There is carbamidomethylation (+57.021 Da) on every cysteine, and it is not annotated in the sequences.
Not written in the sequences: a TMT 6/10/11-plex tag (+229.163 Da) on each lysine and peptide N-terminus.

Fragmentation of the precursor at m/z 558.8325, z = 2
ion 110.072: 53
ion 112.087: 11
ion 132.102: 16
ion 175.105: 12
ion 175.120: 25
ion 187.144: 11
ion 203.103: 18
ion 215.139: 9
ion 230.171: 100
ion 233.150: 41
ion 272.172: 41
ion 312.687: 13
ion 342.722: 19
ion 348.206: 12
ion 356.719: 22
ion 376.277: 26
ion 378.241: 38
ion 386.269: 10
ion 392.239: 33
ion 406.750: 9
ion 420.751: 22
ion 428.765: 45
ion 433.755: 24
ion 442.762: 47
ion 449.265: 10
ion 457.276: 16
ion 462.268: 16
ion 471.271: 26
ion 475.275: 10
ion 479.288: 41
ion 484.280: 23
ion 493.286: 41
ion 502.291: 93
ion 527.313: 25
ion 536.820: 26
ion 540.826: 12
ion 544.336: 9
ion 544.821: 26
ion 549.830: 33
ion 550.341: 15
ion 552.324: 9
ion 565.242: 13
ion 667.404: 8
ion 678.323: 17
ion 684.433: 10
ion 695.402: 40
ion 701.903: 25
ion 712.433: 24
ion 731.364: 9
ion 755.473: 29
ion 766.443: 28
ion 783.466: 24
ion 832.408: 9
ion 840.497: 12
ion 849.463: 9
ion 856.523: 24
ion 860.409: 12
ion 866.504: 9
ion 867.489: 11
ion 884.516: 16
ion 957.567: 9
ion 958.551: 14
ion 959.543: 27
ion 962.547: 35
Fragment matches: y1+ +L (132.102), y2+ +T (233.150), b1+ +R (386.269), b3+ +TG (544.336), b5+ +PA (712.433), b5++ (356.719), b6+ +A (783.466), b6++ (392.239), b7+ +T (884.516), b7++ (442.762), b8++ +T (493.286), y2-H2O+ (215.139), b3-NH3+ (527.313), b4-NH3++ (312.687), b5-NH3+ (695.402), b5-NH3++ (348.206), b6-NH3+ (766.443), b7-H2O+ (866.504), b7-NH3+ (867.489), b7-H2O++ (433.755), b8-H2O++ (484.280), a5+ (684.433), a6+ (755.473), a7+ (856.523), p-H2O++ (549.830), imm. R-NH3 (112.087), cleaved tag (230.171)
First choice: RTGPAATTL
How sure: firm, 99%
PTMs: only the fixed ones
Chemical formula: C45[13C]4H86N13[15N]O15
Theoretical neutral mass: 1115.6502 Da
Error: +0.3 ppm
Explained intensity: 45%
Backbone bonds with an ion: 6 of 8
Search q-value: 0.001
Neutral mass: 1115.650 Da
Peptide ends: one end was not made by the enzyme

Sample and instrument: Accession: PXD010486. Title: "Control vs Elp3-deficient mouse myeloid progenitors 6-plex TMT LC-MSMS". The sample was taken from Mus musculus. Conditions of this sample: material: bone marrow myeloid progenitor cells (Lineage- Sca1- Kit+); genotypes mixed: control (Elp3 floxed) and Elp3-deficient (Elp3 floxed vav-iCre), 3 each. For digestion, trypsin was used. The mass spectrometer used for acquisition was Q Exactive.